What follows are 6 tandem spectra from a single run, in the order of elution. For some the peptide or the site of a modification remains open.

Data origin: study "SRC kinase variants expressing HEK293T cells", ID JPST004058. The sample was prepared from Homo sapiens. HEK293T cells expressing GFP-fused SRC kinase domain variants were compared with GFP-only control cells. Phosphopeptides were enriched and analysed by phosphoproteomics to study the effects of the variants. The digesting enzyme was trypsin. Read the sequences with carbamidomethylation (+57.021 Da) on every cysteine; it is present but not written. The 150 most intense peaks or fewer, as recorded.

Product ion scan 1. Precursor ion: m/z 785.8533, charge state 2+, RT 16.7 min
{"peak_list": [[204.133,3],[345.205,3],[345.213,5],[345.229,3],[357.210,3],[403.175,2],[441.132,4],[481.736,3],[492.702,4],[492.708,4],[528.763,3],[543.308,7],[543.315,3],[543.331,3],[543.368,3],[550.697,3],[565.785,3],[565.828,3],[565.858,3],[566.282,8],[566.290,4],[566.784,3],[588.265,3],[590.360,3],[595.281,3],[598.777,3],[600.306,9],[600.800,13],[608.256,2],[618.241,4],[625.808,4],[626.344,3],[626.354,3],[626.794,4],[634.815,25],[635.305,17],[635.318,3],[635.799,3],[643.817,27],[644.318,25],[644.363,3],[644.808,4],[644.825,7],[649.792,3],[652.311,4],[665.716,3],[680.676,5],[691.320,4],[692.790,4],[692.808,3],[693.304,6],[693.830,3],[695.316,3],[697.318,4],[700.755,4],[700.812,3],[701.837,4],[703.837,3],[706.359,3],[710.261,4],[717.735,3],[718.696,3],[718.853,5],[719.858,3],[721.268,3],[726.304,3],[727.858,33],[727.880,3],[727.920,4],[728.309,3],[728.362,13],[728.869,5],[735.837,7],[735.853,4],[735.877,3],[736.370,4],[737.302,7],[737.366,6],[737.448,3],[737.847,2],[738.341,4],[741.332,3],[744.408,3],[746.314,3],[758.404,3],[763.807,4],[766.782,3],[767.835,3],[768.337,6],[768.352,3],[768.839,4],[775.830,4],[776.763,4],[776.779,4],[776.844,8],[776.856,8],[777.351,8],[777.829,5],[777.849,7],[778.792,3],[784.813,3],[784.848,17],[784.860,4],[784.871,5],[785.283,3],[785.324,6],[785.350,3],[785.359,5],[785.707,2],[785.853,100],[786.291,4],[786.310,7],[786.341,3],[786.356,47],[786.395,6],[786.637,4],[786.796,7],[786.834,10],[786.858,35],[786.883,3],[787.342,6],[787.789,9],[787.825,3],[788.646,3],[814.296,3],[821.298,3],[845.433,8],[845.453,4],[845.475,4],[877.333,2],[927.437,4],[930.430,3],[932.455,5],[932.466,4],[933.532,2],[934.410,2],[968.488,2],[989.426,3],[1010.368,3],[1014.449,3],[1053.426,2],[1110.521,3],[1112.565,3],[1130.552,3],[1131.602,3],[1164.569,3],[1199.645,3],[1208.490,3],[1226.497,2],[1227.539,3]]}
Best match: SVSS(+79.97)PTSSNTPTPTK, 95%
What each peak is: 345.213 (y(3)); 441.132 (b(4)); 543.315 (y(5)); 565.785 (y(11)++); 600.306 (y(12)-H3PO4++); 626.354 (y(6)-H2O); 643.817 (y(13)-H3PO4++); 644.318 (y(13)-H3PO4++ isotope); 644.363 (y(6)); 644.825 (y(13)-H3PO4++ 2nd isotope); 692.790 (y(13)++); 758.404 (y(7)); 776.844 (p-H2O++); 777.351 (p-NH3++); 777.849 (p-NH3++ isotope); 785.853 (p++); 845.433 (y(8)); 932.466 (y(9)); 1010.368 (b(10)-H2O); 1112.565 (y(11)-H2O); 1130.552 (y(11)); 1208.490 (b(12)-H2O); 1226.497 (b(12))

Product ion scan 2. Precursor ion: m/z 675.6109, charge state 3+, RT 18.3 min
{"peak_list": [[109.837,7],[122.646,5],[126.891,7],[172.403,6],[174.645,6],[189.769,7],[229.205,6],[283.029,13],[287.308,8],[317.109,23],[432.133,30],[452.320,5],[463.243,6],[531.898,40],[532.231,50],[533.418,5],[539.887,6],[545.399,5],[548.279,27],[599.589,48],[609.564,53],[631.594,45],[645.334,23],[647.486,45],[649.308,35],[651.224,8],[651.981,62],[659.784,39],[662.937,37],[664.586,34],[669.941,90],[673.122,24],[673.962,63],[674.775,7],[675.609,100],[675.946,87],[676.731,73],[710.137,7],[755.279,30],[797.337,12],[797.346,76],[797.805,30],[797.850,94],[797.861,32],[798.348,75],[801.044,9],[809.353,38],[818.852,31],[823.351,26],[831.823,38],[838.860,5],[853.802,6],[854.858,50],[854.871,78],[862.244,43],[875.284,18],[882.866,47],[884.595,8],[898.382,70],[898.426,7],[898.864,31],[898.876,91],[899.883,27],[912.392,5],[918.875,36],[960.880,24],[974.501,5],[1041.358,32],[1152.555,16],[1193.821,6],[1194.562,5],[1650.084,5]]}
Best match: NDSDPTY(+79.97)GQQGHPNTWK, 90%
What each peak is: 317.109 (b(3)); 432.133 (b(4)); 548.279 (y(4)); 645.334 (y(5)); 669.941 (p-NH3+++); 675.609 (p+++); 675.946 (p+++ isotope); 755.279 (internal PTY(+79.97)GQQ); 797.346 (y(13)++); 797.850 (y(13)++ isotope); 798.348 (y(13)++ 2nd isotope); 854.858 (y(14)++); 898.382 (y(15)++); 898.876 (y(15)++ isotope); 1152.555 (y(10))

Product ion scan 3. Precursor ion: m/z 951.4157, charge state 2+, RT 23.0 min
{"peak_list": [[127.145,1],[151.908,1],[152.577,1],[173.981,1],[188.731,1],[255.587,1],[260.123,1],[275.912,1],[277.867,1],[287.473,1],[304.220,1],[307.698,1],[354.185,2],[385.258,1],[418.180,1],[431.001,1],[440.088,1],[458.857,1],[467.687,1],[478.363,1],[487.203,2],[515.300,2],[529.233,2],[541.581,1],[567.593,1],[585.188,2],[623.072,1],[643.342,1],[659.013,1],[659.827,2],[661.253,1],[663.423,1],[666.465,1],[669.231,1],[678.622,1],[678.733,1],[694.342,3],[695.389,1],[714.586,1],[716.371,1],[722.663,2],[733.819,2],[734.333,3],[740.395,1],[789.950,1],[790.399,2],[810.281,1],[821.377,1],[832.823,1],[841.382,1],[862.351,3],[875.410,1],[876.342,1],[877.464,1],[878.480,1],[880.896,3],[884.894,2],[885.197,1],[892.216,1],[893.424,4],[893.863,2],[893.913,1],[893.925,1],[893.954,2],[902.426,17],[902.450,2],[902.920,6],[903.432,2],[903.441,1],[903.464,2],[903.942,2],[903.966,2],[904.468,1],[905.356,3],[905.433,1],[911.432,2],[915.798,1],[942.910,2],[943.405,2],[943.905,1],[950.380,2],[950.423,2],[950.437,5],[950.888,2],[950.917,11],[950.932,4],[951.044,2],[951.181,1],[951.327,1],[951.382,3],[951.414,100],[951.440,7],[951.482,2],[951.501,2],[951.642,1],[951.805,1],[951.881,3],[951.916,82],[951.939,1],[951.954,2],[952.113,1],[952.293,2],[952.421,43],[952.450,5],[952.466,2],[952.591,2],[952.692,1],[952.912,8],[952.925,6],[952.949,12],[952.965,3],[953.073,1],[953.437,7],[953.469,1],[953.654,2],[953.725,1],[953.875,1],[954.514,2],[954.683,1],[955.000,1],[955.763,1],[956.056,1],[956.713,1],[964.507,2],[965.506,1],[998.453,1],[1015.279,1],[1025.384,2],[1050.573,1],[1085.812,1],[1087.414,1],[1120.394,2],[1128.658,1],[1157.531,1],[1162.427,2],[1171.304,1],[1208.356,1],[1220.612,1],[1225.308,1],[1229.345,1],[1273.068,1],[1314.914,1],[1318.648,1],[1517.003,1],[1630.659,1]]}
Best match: AAGMSS(+79.97)PGAQSHPEELPR, 80%; alternatively AAGMSSPGAQS(+79.97)HPEELPR, 10%; alternatively AAGMS(+79.97)SPGAQSHPEELPR, 10%
Same sequence; the site is what is uncertain.
What each peak is (best match): 385.258 (y(3)); 418.180 (b(5)); 487.203 (b(6)-H3PO4); 585.188 (b(6)); 643.342 (y(5)); 733.819 (y(13)-H2O++); 734.333 (y(13)-NH3++); 740.395 (y(6)); 810.281 (b(9)); 877.464 (y(7)); 902.426 (p-H3PO4++); 902.920 (p-H3PO4++ isotope); 942.910 (p-NH3++); 943.405 (p-NH3++ isotope); 943.905 (p-NH3++ 2nd isotope); 951.414 (p++); 964.507 (y(8)); 965.506 (y(8) isotope); 1025.384 (b(11)); 1162.427 (b(12)); 1220.612 (y(11)); 1630.659 (b(16))

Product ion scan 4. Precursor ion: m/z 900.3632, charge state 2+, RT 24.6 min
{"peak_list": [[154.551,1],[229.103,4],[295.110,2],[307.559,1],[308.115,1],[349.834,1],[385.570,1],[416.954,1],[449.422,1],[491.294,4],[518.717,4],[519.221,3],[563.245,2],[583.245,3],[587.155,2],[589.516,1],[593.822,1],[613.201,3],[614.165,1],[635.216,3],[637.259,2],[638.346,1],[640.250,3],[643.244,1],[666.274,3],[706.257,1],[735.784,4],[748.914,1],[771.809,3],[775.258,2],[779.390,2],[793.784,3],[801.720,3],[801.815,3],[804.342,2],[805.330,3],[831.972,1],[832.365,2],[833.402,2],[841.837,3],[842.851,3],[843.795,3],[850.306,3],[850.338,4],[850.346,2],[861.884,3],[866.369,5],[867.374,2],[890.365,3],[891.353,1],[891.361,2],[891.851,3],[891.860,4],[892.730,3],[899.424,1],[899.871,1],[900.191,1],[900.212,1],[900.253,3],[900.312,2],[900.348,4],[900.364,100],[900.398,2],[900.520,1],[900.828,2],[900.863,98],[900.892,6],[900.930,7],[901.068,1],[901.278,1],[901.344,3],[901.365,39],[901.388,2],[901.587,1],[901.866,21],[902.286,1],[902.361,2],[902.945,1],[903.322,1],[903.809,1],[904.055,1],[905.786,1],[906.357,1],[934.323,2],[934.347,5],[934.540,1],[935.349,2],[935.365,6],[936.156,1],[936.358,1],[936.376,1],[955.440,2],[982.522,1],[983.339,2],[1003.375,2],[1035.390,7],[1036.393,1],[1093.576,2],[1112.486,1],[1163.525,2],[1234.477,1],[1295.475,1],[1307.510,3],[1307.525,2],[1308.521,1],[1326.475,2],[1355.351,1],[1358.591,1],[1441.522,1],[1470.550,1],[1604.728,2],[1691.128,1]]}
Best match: TPMYGSQTPMY(+79.97)GSGSR, 90%
What each peak is: 637.259 (b(6)); 706.257 (y(6)); 735.784 (y(13)++); 866.369 (b(8)); 867.374 (b(8) isotope); 891.353 (p-H2O++); 891.851 (p-NH3++); 934.347 (y(8)); 935.349 (y(8) isotope); 936.358 (y(8) 2nd isotope); 1035.390 (y(9)); 1036.393 (y(9) isotope); 1307.510 (y(12)); 1308.521 (y(12) isotope); 1470.550 (y(13))

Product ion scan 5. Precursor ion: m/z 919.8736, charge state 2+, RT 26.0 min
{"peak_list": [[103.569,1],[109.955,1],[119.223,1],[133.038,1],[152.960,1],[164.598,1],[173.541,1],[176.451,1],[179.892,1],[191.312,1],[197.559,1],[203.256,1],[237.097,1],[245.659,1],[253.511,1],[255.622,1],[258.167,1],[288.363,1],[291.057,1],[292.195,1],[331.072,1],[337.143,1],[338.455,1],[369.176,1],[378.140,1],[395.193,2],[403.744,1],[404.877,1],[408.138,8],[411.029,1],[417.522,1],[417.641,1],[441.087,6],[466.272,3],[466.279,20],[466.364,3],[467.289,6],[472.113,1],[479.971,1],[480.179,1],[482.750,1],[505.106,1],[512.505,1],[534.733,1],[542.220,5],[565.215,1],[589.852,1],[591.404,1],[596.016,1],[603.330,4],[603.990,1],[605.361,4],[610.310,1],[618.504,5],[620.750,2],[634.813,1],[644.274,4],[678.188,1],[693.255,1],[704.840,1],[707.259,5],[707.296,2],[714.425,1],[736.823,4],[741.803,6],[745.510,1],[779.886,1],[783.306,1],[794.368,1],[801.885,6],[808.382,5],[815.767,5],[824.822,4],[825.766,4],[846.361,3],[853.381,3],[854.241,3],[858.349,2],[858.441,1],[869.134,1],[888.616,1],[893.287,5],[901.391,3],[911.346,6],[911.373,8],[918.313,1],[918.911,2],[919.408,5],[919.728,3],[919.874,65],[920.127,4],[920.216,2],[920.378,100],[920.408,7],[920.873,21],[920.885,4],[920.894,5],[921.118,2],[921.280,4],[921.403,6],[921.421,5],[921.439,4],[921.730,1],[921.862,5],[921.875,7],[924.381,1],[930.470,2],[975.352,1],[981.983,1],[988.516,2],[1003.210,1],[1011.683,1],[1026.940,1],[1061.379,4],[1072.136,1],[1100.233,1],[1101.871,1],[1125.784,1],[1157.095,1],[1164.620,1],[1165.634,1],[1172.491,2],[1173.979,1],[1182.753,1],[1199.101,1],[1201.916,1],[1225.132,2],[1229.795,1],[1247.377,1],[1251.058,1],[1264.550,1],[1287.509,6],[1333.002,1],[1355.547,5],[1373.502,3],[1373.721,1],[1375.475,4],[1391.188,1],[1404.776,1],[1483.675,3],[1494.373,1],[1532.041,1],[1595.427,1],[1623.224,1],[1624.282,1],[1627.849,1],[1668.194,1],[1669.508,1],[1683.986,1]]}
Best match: STAYEDYYY(+79.97)HPPPR, 85%
What each peak is: 466.279 (y(4)); 603.330 (y(5)); 644.274 (y(9)++); 846.361 (y(6)); 911.373 (p-NH3++); 919.874 (p++); 920.378 (p++ isotope); 920.873 (p++ 2nd isotope); 920.885 (p++ 2nd isotope); 975.352 (b(8)-H2O); 1172.491 (y(8)); 1287.509 (y(9))

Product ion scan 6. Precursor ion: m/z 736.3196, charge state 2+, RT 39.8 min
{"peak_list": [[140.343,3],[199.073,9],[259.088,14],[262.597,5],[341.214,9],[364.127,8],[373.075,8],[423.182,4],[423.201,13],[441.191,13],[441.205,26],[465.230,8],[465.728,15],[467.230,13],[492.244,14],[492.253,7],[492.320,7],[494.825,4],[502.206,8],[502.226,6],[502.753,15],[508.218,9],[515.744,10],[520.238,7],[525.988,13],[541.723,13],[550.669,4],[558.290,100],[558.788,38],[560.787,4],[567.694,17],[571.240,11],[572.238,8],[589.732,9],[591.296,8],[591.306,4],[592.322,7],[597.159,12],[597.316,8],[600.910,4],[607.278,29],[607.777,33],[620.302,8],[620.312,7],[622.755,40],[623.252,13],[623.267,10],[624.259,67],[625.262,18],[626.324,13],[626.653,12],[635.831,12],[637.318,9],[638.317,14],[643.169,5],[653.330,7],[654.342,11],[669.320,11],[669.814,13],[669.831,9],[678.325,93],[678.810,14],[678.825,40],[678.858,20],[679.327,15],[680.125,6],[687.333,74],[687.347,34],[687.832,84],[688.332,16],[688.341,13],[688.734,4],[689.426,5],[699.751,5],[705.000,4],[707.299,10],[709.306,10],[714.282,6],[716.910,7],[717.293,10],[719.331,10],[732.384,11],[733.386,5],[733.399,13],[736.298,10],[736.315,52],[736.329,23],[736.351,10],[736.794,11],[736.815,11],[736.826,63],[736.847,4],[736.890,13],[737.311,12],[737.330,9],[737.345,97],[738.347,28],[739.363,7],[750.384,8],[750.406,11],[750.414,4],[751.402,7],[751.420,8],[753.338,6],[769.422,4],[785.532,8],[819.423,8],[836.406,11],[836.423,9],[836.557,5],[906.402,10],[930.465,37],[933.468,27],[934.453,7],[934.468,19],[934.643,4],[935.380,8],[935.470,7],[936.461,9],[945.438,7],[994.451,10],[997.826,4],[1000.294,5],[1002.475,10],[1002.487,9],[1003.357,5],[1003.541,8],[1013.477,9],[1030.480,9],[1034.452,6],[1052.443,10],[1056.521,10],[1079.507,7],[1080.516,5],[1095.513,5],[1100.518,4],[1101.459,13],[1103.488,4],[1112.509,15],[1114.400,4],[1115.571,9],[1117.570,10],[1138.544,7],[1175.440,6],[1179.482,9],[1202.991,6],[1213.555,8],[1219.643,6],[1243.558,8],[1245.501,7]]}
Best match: EELS(+79.97)PVLCMASR, 99%
What each peak is: 259.088 (b(2)); 364.127 (internal S(+79.97)PV); 441.191 (b(4)-H3PO4); 467.230 (y(8)++); 541.723 (y(9)-H2O++); 558.290 (y(10)-H3PO4++); 558.788 (y(10)-H3PO4++ isotope); 607.278 (y(10)++); 607.777 (y(10)++ isotope); 624.259 (y(5)); 625.262 (y(5) isotope); 637.318 (b(6)-H3PO4); 687.333 (p-H3PO4++); 687.832 (p-H3PO4++ isotope); 688.332 (p-H3PO4++ 2nd isotope); 717.293 (b(6)-H2O); 719.331 (y(6)-H2O); 736.315 (p++); 750.406 (b(7)-H3PO4); 836.406 (y(7)); 933.468 (y(8)); 934.468 (y(8) isotope); 935.470 (y(8) 2nd isotope); 1002.487 (y(9)-H3PO4); 1112.509 (b(10)-H3PO4); 1115.571 (y(10)-H3PO4); 1213.555 (y(10))